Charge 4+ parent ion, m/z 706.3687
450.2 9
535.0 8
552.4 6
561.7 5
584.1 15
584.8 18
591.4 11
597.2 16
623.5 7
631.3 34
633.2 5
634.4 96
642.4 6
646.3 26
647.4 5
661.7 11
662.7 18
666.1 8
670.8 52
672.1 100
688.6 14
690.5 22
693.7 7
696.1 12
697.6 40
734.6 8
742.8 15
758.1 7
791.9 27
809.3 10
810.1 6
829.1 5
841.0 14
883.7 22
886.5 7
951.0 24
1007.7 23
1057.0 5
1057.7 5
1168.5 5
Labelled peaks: none
ID: not identified

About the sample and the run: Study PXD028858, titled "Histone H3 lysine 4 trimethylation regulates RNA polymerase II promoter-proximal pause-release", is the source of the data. The sample under study is from Mus musculus. Sample conditions: strain: E14 embryonic stem cells, DPY30-mAID; material: cells; extract: immunoprecipitate; mixed conditions: vehicle (DMSO) 0 h and auxin 8 h; anti-RNA polymerase II and IgG control pull-downs. Cleavage enzyme: trypsin. Instrument: Orbitrap Fusion Lumos (fragmentation by CID). Low-resolution MS/MS; allow 0.5 m/z on fragment masses.